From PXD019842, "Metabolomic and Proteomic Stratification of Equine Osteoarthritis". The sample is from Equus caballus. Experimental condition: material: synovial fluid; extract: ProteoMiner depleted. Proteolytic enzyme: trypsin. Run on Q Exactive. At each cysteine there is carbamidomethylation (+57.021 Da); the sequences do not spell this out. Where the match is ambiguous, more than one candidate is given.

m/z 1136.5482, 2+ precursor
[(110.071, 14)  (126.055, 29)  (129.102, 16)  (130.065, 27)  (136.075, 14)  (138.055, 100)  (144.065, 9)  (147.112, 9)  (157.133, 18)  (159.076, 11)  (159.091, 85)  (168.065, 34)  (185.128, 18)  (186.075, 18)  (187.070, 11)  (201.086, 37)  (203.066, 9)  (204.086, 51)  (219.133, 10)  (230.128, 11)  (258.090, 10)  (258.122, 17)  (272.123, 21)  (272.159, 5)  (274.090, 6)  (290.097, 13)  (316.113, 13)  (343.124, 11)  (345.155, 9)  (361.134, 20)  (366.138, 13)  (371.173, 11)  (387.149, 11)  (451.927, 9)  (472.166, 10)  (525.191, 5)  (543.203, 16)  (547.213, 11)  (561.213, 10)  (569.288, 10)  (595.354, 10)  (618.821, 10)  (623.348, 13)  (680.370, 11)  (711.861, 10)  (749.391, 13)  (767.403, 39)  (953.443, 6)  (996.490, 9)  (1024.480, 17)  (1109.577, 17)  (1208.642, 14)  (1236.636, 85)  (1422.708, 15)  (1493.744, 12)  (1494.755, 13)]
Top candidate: LAVTTHGSPCLVWASSDAEALS [probable]
PTMs: only the fixed ones; Elemental formula: C98H154N26O34S; Calculated mass: 2271.0841 Da; Mass error: -1.0 ppm; Share of listed intensity explained: 50%; Bonds covered: 10 of 21; Protein match: Prothrombin (F2, F7BFJ1); Position in protein: 225-246; Taxon: Equus caballus; Observed mass: 2271.082 Da; Order taken from the database: L1-A2, V3-H6, P9-C10, S15-A20, L21-S22
Ion assignments: 110.07 is immonium H; 157.13 is a2; 159.09 is immonium W; 185.13 is b2; 219.13 is y2; 272.12 is internal AEA; 272.16 is y3-18; 290.10 is internal SSD; 316.11 is internal DAE; 345.16 is internal WAS; 361.13 is internal ASSD; 371.17 is internal PCL; 387.15 is internal DAEA; 569.29 is b11^2+; 595.35 is a6; 618.82 is b12^2+; 623.35 is b6; 680.37 is b7; 711.86 is b13^2+; 749.39 is b8-18; 767.40 is b8; 996.49 is a10; 1024.48 is b10; 1208.64 is a12; 1236.64 is b12; 1422.71 is b13; 1493.74 is b14; 1494.76 is b14 13C